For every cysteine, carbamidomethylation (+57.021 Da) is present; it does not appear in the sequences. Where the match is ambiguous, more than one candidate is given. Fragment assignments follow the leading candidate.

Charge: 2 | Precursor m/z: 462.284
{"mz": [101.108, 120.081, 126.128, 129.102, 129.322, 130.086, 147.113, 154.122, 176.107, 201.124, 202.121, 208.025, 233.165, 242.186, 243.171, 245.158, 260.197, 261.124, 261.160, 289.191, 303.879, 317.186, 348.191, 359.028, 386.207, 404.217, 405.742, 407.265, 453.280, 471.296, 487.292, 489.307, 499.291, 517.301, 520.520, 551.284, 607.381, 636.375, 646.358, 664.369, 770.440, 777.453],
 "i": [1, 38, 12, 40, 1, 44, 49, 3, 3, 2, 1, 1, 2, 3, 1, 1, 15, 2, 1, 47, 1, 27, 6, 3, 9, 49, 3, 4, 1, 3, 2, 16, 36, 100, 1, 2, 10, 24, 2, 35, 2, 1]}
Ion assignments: 101.108 -> immonium K, 120.081 -> immonium F, 129.102 -> y1-H2O+, 130.086 -> y1-NH3+, 147.113 -> y1+, 201.124 -> int. SI, 233.165 -> int. IF-CO, 242.186 -> y2-H2O+, 243.171 -> y2-NH3+, 260.197 -> y2+, 261.160 -> int. IF, 289.191 -> a3+, 317.186 -> b3+, 348.191 -> int. SIF, 386.207 -> b4-H2O+, 404.217 -> b4+, 407.265 -> y3+, 453.280 -> precursor-H2O++, 489.307 -> a5+, 499.291 -> b5-H2O+, 517.301 -> b5+, 607.381 -> y5+, 636.375 -> a6+, 646.358 -> b6-H2O+, 664.369 -> b6+, 777.453 -> b7+
Top candidate: TSKSIFLK [good, 95%]
Modified residues: none | Share of listed intensity explained: 93% | Cleavages seen: 5 of 7 | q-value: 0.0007 | Source protein: Breast cancer type 2 susceptibility protein (BRCA2, P51587) | Protein positions: 1629-1636 | Neutral mass: 922.553 Da

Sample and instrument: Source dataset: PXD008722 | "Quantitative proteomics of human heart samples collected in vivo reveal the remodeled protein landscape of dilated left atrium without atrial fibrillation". Sample from Homo sapiens. Sample details: material: right atrium biopsy; clinical group: mitral valve regurgitation; fraction: 7. The proteins were cleaved with trypsin. Data were collected with HCD fragmentation on Q Exactive.